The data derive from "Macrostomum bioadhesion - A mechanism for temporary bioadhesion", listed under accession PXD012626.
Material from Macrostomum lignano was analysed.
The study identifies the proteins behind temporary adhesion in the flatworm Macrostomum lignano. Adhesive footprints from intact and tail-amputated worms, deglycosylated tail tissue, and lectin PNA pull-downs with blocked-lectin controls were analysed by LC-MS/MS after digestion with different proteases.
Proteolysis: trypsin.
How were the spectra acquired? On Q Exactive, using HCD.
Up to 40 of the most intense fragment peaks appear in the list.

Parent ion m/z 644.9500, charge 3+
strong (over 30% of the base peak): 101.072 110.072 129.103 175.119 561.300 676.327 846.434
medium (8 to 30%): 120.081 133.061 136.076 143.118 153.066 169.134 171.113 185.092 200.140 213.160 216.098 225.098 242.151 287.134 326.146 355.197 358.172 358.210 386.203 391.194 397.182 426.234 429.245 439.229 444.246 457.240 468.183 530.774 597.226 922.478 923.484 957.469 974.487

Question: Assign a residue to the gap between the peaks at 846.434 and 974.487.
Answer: Observed difference: 128.053. Matching residue: glutamine (Q). Residue mass: 128.059.

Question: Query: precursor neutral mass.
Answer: It is 1931.828 Da, since (m/z − 1.00728) × 3 gives that value.

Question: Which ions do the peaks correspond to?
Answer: y1 at 175.12, y3 at 391.19, y5 at 561.30, y6 at 676.33, y8 at 846.43, y9 at 974.49, b3 at 216.10, b5 at 468.18, b6 at 597.23, y2-NH3 at 287.13, y7-H2O 2+ at 386.20, y9-NH3 at 957.47, a2 at 101.07, int(GL-CO) at 143.12, int(GL) at 171.11, int(SH) at 225.10, H immonium at 110.07

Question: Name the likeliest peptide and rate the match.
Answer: AGSHDEC(+57.02)TTQGLDGLSER - 0.99

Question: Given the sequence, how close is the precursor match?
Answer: We calculate m/z 644.9499, so the error is +0.1 ppm.